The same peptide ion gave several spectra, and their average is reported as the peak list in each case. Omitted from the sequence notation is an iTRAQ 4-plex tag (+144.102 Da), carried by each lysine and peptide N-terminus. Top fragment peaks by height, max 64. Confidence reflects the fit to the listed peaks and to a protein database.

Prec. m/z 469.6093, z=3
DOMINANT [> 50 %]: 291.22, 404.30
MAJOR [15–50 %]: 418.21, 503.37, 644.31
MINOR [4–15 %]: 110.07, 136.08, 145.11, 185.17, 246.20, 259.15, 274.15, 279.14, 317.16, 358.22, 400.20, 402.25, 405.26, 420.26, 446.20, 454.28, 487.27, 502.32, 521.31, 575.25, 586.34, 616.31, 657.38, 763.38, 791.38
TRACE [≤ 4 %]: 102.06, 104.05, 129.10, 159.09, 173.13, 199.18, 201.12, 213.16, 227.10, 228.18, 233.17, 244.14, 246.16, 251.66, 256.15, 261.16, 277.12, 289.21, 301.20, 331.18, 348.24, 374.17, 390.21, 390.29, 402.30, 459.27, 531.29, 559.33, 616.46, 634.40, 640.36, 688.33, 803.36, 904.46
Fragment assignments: 102.06 is imm(E), 145.11 is tag ion, 185.17 is internal-IV-CO, 213.16 is internal-IV, 227.10 is internal-PE, 233.17 is internal-FI-CO, 246.16 is a1+, 261.16 is internal-FI, 274.15 is b1+, 277.12 is internal-EF, 291.22 is y1+, 331.18 is b2+, 374.17 is internal-PEF, 390.21 is a3+, 400.20 is b3-H2O+, 404.30 is y2+, 418.21 is b3+, 503.37 is y3+, 586.34 is internal-PEFIV, 616.31 is a5+, 616.46 is y4+, 644.31 is b5+, 763.38 is a6+, 791.38 is b6+, 904.46 is b7+
Match: EGSPEFIVIK
ID confidence: confident
Elemental formula: C60[13C]6H107N13[15N]2O18
Calculated monoisotopic mass: 1405.8061 Da
Explained intensity: 67%
Residues whose order the peaks leave open: P4-E5

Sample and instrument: Source species: Plasmodium falciparum. Method used for fragmentation: HCD.